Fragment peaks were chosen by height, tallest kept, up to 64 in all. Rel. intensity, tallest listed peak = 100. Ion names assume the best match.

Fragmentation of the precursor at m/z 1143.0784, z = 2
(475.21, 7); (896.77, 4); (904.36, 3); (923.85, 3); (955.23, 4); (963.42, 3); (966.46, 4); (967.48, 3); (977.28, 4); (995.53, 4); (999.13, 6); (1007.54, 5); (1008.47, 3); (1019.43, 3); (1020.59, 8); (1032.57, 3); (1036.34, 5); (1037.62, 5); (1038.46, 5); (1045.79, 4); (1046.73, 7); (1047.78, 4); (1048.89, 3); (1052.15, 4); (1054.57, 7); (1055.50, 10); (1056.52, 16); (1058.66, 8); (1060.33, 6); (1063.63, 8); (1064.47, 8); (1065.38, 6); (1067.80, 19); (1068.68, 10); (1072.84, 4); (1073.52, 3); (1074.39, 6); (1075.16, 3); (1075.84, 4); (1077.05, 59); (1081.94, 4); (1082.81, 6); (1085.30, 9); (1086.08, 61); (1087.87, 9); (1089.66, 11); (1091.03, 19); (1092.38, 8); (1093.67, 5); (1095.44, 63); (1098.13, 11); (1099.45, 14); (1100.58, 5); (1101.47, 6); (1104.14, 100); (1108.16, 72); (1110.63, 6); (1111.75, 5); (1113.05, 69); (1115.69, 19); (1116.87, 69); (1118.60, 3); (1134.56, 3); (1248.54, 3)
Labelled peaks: 475.21 -> y4+, 904.36 -> y8+, 1032.57 -> y9+, 1248.54 -> y11+, 1037.62 -> b9+, 1115.69 -> y10-H2O+, 1019.43 -> b9-H2O+, 1020.59 -> b9-NH3+
Top hit: DRHSQTGRVDTKKATERGWG
Est. probability: 90%
Runners-up: none in contention
PTMs: none
Theoretical neutral mass: 2284.1421 Da
Bond coverage: 4 of 19
Organism: Schizosaccharomyces pombe

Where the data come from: The analysed material came from Schizosaccharomyces pombe OY26. The sample: strain: oy26; material: whole cell lysate; extract: in-gel digest with AspN. The peptides result from digestion with Asp-N. MS/MS on LTQ Orbitrap Elite, fragmentation by CID. MS2 resolution: low (0.5 m/z tolerance).